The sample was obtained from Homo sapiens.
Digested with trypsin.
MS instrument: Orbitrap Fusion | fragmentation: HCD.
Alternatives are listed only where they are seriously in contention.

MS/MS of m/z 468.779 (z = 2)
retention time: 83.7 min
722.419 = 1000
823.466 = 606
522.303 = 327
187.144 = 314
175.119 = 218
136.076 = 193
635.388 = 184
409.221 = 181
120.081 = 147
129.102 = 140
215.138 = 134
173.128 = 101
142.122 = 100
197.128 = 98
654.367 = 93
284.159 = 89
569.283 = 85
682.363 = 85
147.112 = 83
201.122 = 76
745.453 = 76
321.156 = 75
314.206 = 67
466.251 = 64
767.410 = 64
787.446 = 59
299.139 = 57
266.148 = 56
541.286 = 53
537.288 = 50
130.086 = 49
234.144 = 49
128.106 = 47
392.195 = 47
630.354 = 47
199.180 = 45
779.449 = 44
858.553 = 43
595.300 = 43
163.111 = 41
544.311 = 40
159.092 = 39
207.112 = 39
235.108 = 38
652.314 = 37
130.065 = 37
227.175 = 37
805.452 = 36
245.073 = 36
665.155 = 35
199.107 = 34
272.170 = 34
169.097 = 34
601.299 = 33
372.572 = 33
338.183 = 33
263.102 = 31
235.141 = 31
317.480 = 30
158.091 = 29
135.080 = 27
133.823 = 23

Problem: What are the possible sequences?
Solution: ITSLLAYR
ID confidence: firm, 99%
Lower-ranked matches: n/a

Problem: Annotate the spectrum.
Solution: 722.419 -> y6 | 823.466 -> y7 | 522.303 -> y4 | 187.144 -> a2 | 175.119 -> y1 | 136.076 -> imm. Y | 635.388 -> y5 | 409.221 -> y3 | 215.138 -> b2 | 173.128 -> internal SL-CO | 197.128 -> b2-H2O | 284.159 -> b3-H2O | 201.122 -> internal SL | 321.156 -> y2-NH3 | 314.206 -> internal SLL | 392.195 -> y3-NH3 | 199.180 -> internal LL-CO | 207.112 -> internal AY-CO | 235.108 -> internal AY | 227.175 -> internal LL | 805.452 -> y7-H2O | 338.183 -> y2 | 158.091 -> y1-NH3